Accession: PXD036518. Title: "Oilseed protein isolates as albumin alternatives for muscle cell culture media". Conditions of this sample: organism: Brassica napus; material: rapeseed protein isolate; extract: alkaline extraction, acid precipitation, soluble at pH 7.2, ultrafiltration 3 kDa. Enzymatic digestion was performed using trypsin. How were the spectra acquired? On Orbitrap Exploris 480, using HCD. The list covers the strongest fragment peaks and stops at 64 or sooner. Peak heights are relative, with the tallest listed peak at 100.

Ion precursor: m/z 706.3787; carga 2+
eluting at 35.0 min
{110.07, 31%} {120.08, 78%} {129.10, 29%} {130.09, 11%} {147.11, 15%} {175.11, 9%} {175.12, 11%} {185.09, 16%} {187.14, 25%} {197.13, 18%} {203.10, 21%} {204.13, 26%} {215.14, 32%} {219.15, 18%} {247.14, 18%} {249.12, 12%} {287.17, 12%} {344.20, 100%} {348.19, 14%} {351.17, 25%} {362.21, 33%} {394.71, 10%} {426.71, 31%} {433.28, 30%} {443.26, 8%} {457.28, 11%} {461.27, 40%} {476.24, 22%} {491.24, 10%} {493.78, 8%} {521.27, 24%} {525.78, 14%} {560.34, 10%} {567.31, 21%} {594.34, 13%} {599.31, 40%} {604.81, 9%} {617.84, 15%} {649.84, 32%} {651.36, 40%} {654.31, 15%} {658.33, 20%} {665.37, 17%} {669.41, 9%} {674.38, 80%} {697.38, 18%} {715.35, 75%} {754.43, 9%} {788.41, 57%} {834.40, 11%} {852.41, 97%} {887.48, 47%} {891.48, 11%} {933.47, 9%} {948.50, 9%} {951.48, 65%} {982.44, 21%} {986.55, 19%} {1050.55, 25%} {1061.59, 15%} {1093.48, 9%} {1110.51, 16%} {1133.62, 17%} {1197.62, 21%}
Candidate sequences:
1. LTFVVHGHGLM(+15.99)GK | 0.99
Formula: C64H102N18O16S
Monoisotopic mass: 1410.7442 Da
Precursor error: -1.0 ppm
Bonds covered: 12 of 12
Measured neutral mass: 1410.743 Da
Residues the ladder does not order: none
Fragment annotation:
mz,ion
147.11,y1
204.13,y2
351.17,y3
521.27,y5
658.33,y6
715.35,y7
852.41,y8
426.71,y8^2
951.48,y9
476.24,y9^2
1050.55,y10
525.78,y10^2
1197.62,y11
599.31,y11^2
649.84,y12^2
215.14,b2
362.21,b3
461.27,b4
560.34,b5
754.43,b7
891.48,b8
948.50,b9
1061.59,b10
604.81,b11^2
129.10,y1-18
130.09,y1-17
287.17,y3-64
457.28,y5-64
594.34,y6-64
651.36,y7-64
788.41,y8-64
394.71,y8-64^2
887.48,y9-64
986.55,y10-64
493.78,y10-64^2
1133.62,y11-64
567.31,y11-64^2
617.84,y12-64^2
197.13,b2-18
344.20,b3-18
443.26,b4-18
187.14,a2
433.28,a4
674.38,precursor-64^2
219.15,internal FV-28
247.14,internal FV
249.12,internal TF
348.19,internal TFV
110.07,Imm-H
120.08,Imm-F